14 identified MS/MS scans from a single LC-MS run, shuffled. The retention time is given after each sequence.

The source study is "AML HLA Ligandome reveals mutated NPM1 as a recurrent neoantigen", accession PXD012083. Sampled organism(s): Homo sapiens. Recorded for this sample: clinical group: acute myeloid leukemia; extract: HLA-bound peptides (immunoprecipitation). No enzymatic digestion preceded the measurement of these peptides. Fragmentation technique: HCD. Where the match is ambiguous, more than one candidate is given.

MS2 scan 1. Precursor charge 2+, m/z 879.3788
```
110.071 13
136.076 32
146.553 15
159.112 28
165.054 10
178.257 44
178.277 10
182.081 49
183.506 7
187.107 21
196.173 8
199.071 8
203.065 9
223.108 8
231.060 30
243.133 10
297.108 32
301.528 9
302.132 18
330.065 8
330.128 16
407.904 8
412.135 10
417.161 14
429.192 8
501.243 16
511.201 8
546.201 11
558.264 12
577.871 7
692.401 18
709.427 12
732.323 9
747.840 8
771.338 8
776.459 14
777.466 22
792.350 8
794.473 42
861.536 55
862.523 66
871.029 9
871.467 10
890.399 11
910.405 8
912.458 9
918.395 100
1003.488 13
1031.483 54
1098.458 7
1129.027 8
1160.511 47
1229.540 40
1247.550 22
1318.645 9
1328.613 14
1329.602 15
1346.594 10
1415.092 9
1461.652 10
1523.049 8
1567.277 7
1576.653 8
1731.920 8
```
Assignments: b9 at 918.395, b10 at 1031.483, y1 at 182.081, b11 at 1160.511, b12-H2O at 1229.540, y2 at 297.108, Y immonium at 136.076, int(DD) at 231.060, int(SV-CO) at 159.112, b12 at 1247.550, int(SV) at 187.107, int(SVD) at 302.132, b4 at 501.243, int(VDD) at 330.128, int(SVDD) at 417.161, b13-H2O at 1328.613, a10 at 1003.488, H immonium at 110.071, b5 at 558.264, a9 at 890.399, int(EI) at 243.133, b14 at 1461.652, y3 at 412.135, b7 at 732.323, int(DD-CO) at 203.065, b8-H2O at 771.338, b15 at 1576.653, a2 at 223.108, y4 at 511.201
Likeliest peptide: YSLHGSSGEIESVDDY
Certainty: 99%
Lower-ranked matches: none in contention
RT: 65.7 min

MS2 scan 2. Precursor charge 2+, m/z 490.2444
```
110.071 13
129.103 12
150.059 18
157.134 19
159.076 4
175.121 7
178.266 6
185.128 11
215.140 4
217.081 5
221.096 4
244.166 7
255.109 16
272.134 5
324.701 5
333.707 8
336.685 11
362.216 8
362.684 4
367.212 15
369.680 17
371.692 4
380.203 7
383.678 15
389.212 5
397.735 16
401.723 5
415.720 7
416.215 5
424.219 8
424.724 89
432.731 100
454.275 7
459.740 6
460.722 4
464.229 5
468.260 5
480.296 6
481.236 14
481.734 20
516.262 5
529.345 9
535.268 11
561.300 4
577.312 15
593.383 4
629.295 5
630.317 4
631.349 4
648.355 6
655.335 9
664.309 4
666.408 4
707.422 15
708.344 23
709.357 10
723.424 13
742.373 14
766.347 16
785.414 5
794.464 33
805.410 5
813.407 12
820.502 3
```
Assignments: y7^2 at 432.731, y6 at 708.344, precursor-NH3^2 at 481.734, y1 at 150.059, b2-NH3 at 255.109, y5 at 577.312, precursor-H2O^2 at 481.236, b6-NH3 at 742.373, b7-NH3 at 813.407, b5^2 at 336.685, b5-NH3 at 655.335, y7-NH3^2 at 424.219, b6^2 at 380.203, b7^2 at 415.720, b2 at 272.134, b4 at 516.262, y4 at 464.229, b6-NH3^2 at 371.692, y2 at 221.096
Likeliest peptide: DRMLRSAM
Certainty: 99%
Lower-ranked matches: none in contention
RT: 37.0 min

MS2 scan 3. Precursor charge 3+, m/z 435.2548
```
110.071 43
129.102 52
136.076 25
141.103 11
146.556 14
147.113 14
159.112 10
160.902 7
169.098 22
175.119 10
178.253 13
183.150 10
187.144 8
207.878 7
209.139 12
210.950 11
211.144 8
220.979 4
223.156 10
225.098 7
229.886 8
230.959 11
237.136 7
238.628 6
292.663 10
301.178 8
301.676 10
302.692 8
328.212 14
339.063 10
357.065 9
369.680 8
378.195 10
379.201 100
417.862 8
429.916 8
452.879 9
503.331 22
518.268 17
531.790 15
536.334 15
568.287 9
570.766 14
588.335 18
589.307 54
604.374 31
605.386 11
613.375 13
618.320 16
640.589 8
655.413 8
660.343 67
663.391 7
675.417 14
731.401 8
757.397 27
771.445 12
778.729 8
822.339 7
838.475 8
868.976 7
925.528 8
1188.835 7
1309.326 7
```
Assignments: y1-H2O at 129.102, H immonium at 110.071, y5 at 604.374, Y immonium at 136.076, y4 at 503.331, y10^2 at 588.335, y9^2 at 531.790, y6 at 675.417, y1 at 147.113, y8 at 925.528, y5^2 at 302.692, y7 at 838.475
Likeliest peptide: KLHSYATSIRK
Certainty: 99%
Lower-ranked matches: none in contention
RT: 21.4 min

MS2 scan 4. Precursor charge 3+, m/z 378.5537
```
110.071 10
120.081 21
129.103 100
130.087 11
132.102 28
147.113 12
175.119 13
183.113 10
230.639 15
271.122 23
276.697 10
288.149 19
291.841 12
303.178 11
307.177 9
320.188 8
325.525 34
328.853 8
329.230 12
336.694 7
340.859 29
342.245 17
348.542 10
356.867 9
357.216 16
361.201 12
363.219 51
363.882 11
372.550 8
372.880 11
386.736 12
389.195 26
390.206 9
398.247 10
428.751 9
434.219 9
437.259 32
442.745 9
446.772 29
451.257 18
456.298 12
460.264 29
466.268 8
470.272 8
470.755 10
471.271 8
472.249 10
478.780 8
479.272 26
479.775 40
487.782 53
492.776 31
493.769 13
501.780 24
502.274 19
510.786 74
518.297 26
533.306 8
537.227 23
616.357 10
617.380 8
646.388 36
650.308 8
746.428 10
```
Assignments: y5 at 646.388, b8-H2O^2 at 492.776, y1 at 132.102, b3 at 389.195, y4 at 518.297, b8^2 at 501.780, b2-NH3 at 271.122, b2 at 288.149, b7^2 at 451.257, a3 at 361.201, b6^2 at 386.736, precursor-NH3^3 at 372.880, b5 at 616.357, b7-NH3^2 at 442.745, precursor-H2O^3 at 372.550
Likeliest peptide: MRTVKRETL
Certainty: 99%
Lower-ranked matches: none in contention
RT: 23.8 min

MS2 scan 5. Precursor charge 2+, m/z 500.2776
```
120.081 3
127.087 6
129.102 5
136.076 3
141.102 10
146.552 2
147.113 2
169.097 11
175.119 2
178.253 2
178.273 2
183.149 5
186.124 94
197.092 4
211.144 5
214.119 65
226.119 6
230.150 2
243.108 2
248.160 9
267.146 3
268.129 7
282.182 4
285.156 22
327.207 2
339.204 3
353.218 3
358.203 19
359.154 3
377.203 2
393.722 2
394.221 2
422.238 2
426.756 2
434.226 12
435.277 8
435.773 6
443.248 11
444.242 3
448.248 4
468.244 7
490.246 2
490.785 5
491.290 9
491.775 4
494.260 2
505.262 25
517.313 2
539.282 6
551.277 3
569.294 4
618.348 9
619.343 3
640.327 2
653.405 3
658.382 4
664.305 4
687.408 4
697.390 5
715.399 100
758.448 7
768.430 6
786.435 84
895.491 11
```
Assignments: y7 at 715.399, a2 at 186.124, y8 at 786.435, b2 at 214.119, y5 at 505.262, b3 at 285.156, y7^2 at 358.203, y4 at 434.226, int(AP) at 169.097, int(AP-CO) at 141.102, y2 at 248.160, y6 at 618.348, int(PIAGE) at 468.244, b3-NH3 at 268.129, y8-H2O at 768.430, int(PI-CO) at 183.149, y7-H2O at 697.390, int(PI) at 211.144, y1-H2O at 129.102, int(API) at 282.182, b2-NH3 at 197.092, int(PIAGET) at 569.294, b3-H2O at 267.146, int(APIA) at 353.218, int(PIAG) at 339.204, int(AGET) at 359.154, y2-H2O at 230.150, y8^2 at 393.722, y1 at 147.113, y3 at 377.203
Likeliest peptide: NVAPIAGETK
Certainty: 99%
Lower-ranked matches: none in contention
RT: 31.6 min

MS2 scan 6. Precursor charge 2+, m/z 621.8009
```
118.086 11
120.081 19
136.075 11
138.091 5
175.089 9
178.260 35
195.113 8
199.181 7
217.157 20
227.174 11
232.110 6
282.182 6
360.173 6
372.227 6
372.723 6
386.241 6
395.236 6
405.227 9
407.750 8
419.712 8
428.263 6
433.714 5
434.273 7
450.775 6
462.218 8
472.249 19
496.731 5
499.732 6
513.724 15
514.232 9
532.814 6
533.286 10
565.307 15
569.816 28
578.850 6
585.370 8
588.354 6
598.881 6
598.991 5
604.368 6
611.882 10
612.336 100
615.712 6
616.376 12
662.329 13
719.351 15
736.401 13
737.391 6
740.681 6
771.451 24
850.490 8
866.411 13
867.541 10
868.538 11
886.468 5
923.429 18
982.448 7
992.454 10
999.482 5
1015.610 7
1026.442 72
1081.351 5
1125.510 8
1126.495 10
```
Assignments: b10 at 1026.442, y2 at 217.157, F immonium at 120.081, b9 at 923.429, b7 at 719.351, b10^2 at 513.724, b6 at 662.329, b8 at 866.411, y1 at 118.086, b5 at 533.286, b4 at 405.227, b11 at 1125.510, b9^2 at 462.218, b7^2 at 360.173, b8^2 at 433.714
Likeliest peptide: PGHLQEGFGCVV
Certainty: 99%
Lower-ranked matches: none in contention
RT: 73.3 min

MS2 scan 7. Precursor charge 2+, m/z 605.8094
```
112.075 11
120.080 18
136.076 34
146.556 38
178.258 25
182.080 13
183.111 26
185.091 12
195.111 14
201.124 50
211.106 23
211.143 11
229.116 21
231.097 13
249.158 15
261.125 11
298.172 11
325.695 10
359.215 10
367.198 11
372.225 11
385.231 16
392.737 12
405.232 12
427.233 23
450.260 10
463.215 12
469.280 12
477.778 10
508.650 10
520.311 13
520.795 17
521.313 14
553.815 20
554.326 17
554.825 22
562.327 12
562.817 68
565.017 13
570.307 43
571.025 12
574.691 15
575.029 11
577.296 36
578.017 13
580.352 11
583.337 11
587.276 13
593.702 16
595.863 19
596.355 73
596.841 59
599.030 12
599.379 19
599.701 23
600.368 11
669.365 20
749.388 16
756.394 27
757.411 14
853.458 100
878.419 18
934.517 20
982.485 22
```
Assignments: y7 at 853.458, a2 at 201.124, y4 at 570.307, y6 at 756.394, b2-H2O at 211.106, y7^2 at 427.233, y8 at 982.485, b2 at 229.116, y5 at 669.365, F immonium at 120.080, y3-H2O at 405.232
Likeliest peptide: EVEPSVFFTR
Certainty: 99%
Lower-ranked matches: none in contention
RT: 77.6 min

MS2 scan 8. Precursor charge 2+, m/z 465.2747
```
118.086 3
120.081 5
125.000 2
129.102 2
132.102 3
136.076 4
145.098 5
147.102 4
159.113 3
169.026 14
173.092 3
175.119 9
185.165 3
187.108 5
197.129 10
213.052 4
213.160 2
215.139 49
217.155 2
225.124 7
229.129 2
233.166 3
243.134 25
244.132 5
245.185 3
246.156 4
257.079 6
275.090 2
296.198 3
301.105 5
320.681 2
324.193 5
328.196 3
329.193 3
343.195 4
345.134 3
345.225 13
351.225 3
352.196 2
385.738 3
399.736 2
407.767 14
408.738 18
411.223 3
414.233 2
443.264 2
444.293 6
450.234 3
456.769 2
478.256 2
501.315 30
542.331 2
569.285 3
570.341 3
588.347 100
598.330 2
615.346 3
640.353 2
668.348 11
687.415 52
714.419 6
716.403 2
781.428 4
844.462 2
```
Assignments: y6 at 588.347, y7 at 687.415, a2 at 215.139, y5 at 501.315, b2 at 243.134, y3 at 345.225, y1 at 175.119, b2-H2O at 225.124, y4 at 444.293, int(VSG) at 244.132, int(VS) at 187.108, b3-H2O at 324.193, y2 at 246.156, int(VSGV) at 343.195, int(VS-CO) at 159.113, y3-NH3 at 328.196, b4-H2O at 411.223, int(LV-CO) at 185.165, y6-H2O at 570.341, y2-NH3 at 229.129, int(LV) at 213.160
Likeliest peptide: ELVSGVVAR
Certainty: 99%
Lower-ranked matches: none in contention
RT: 46.6 min

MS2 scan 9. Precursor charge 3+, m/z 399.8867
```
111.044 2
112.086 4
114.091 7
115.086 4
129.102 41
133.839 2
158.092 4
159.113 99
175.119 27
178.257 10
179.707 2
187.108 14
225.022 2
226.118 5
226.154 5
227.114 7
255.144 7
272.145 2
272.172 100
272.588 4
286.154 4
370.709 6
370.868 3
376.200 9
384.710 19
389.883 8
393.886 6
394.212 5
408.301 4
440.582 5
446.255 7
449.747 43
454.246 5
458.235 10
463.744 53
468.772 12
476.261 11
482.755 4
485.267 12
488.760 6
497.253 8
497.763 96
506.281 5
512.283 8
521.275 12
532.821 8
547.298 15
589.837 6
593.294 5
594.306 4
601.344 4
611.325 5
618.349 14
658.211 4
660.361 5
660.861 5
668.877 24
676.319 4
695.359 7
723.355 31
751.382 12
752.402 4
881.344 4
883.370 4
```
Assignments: y2 at 272.172, a2 at 159.113, y9-NH3^2 at 497.763, b9^2 at 463.744, y1 at 175.119, y7^2 at 384.710, y10-NH3^2 at 547.298, b2 at 187.108, y7-NH3 at 751.382, y4 at 458.235, y7-NH3^2 at 376.200, y2-NH3 at 255.144, b7^2 at 370.709, precursor-H2O^3 at 393.886, y8-NH3^2 at 454.246, precursor-NH3^3 at 394.212, y9^2 at 506.281, y1-NH3 at 158.092, R-NH3 immonium at 112.086
Likeliest peptide: SVSRPGRGEPR
Certainty: 98%
Lower-ranked matches: none in contention
RT: 8.1 min

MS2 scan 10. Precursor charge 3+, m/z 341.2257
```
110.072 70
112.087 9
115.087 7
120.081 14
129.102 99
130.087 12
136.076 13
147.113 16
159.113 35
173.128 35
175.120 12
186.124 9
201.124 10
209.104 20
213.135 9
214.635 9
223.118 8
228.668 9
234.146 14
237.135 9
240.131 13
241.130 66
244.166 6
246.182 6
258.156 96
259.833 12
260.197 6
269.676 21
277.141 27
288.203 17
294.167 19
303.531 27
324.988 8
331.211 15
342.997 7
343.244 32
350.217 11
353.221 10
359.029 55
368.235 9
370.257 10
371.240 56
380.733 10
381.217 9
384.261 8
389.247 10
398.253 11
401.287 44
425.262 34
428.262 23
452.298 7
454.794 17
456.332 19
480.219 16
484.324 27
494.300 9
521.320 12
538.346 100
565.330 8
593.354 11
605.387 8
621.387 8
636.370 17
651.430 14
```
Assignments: y4 at 538.346, b2 at 258.156, H immonium at 110.072, b2-NH3 at 241.130, b3 at 371.240, y3 at 401.287, a3 at 343.244, b4 at 484.324, y4^2 at 269.676, a4 at 456.332, int(HR) at 294.167, y5 at 651.430, y4-NH3 at 521.320, b6-NH3^2 at 380.733, b6^2 at 389.247, R-NH3 immonium at 112.087, b3^2 at 186.124, b5 at 621.387, y3-NH3 at 384.261, y7-NH3^2 at 452.298
Likeliest peptide: TRIIHRLL
Certainty: 95%
Lower-ranked matches: none in contention
RT: 40.6 min

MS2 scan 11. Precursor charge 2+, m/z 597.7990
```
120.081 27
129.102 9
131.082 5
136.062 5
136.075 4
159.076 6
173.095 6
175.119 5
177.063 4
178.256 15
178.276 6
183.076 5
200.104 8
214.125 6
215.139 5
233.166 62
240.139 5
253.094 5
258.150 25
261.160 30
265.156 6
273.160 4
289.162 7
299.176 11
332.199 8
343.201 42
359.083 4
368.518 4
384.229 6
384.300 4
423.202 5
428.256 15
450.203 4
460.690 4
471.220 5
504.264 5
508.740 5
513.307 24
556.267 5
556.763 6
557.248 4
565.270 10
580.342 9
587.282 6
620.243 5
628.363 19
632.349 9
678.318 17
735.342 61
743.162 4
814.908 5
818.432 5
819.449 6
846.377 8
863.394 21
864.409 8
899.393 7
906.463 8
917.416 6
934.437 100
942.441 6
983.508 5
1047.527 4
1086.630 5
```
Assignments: y8 at 934.437, a2 at 233.166, y6 at 735.342, b2 at 261.160, F immonium at 120.081, y7 at 863.394, y5 at 678.318, b3 at 332.199, int(AQ) at 200.104, y7-NH3 at 846.377, y2 at 289.162, y8-NH3 at 917.416, y7-H2O^2 at 423.202, y1 at 175.119, Y immonium at 136.075, y9 at 1047.527
Likeliest peptide: FIAQGPYENR
Certainty: 99%
Lower-ranked matches: none in contention
RT: 47.5 min

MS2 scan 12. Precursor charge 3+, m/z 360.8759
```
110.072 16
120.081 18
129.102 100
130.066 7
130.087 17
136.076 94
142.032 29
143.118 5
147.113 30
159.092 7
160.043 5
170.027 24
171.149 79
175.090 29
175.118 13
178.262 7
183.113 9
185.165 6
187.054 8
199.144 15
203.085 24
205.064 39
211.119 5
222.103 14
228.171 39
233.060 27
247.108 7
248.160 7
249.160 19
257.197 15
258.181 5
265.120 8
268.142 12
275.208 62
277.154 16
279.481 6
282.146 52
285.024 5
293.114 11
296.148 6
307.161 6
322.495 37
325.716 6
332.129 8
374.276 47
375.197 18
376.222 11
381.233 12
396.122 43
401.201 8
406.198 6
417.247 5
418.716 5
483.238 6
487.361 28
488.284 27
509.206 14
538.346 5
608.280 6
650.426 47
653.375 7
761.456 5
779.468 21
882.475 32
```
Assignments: y1-H2O at 129.102, Y immonium at 136.076, a2 at 171.149, y2 at 275.208, y5 at 650.426, y3 at 374.276, int(CEY) at 396.122, y7 at 882.475, y1 at 147.113, y4 at 487.361, y6 at 779.468, y1-NH3 at 130.087, y2-H2O at 257.197, b2 at 199.144, int(CEYI) at 509.206, y6-H2O^2 at 381.233, int(YIV) at 376.222, int(VCE) at 332.129, int(EYI) at 406.198, y5^2 at 325.716, y6-H2O at 761.456, y2-NH3 at 258.181
Likeliest peptide: VVCEYIVKK
Certainty: 99%
Lower-ranked matches: none in contention
RT: 44.8 min

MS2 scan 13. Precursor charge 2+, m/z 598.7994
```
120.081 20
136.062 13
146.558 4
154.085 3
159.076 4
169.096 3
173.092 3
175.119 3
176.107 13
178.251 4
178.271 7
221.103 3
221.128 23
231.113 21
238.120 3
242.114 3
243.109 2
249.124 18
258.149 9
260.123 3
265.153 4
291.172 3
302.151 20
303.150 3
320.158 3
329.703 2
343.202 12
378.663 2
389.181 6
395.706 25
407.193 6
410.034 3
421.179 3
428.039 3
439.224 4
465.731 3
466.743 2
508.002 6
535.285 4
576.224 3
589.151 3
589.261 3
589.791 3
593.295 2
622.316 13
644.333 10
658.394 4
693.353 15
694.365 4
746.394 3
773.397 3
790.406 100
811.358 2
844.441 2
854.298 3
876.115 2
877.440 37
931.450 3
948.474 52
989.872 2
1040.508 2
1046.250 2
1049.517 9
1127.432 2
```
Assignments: y8 at 790.406, y10 at 948.474, y9 at 877.440, y8^2 at 395.706, a2 at 221.128, b2-H2O at 231.113, F immonium at 120.081, b3-H2O at 302.151, b2 at 249.124, y7 at 693.353, y6 at 622.316, y11 at 1049.517, b4-H2O at 389.181, b4 at 407.193, y5 at 535.285, y9^2 at 439.224, int(AS) at 159.076, y1 at 175.119, precursor-H2O^2 at 589.791, b3 at 320.158, int(TAS) at 260.123, int(TAS-H2O) at 242.114, int(TA) at 173.092, y10-H2O^2 at 465.731, int(PA) at 169.096, y10-NH3 at 931.450, y6-NH3^2 at 303.150
Likeliest peptide: FTASPASSTTAR
Certainty: 99%
Lower-ranked matches: none in contention
RT: 31.3 min

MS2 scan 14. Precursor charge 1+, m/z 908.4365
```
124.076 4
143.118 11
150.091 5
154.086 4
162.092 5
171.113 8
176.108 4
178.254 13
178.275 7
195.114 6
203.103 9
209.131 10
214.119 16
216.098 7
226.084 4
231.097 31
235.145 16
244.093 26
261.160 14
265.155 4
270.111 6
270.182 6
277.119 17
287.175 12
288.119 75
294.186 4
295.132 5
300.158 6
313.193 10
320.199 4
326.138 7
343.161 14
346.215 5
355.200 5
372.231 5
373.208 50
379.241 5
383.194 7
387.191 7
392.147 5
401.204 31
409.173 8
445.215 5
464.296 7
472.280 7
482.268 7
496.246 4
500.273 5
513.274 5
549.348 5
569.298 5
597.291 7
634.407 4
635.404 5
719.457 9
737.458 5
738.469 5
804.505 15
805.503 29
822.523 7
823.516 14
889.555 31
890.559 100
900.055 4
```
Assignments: b3 at 288.119, a4 at 373.208, b2 at 231.097, b4 at 401.204, y2-H2O at 277.119, int(VNE) at 343.161, a2 at 203.103, y3 at 409.173, a5 at 472.280, b6-NH3 at 597.291, b4-H2O at 383.194, int(GIV) at 270.182, int(EGI) at 300.158, y2 at 295.132, b5 at 500.273
Likeliest peptide: TEGIVNEF
Certainty: 99%
Lower-ranked matches: none in contention
RT: 74.3 min